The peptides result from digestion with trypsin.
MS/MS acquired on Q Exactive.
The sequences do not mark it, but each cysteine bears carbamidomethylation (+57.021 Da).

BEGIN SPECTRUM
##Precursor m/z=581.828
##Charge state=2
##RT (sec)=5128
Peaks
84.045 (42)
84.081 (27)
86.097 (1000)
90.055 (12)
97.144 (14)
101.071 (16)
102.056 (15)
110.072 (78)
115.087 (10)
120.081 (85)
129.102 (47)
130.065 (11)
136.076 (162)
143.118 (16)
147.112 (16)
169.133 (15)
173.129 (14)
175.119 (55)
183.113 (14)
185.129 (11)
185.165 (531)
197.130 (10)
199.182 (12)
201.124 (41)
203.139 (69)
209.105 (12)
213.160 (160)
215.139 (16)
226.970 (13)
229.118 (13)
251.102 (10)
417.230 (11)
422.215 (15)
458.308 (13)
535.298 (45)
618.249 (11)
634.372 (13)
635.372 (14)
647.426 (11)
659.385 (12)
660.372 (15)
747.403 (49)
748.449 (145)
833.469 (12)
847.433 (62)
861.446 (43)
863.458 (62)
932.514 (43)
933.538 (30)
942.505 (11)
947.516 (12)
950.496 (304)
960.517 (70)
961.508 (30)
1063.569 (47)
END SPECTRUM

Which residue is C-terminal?
That is alanine (A).

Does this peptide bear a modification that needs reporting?
Negative.

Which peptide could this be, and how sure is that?
VLSDFREILA (very strong, 99%)

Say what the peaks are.
90.055 (y1); 203.139 (y2); 863.458 (y7); 950.496 (y8); 213.160 (b2); 847.433 (b7); 960.517 (b8); 185.129 (y2-H2O); 942.505 (b8-H2O); 185.165 (a2); 173.129 (int(LS-CO)); 183.113 (int(LS-H2O)); 201.124 (int(LS)); 84.045 (Imm-E-H2O); 86.097 (Imm-L/I); 102.056 (Imm-E); 120.081 (Imm-F)

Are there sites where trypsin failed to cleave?
After R6; 1 in total.

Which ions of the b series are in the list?
b2, b7 and b8.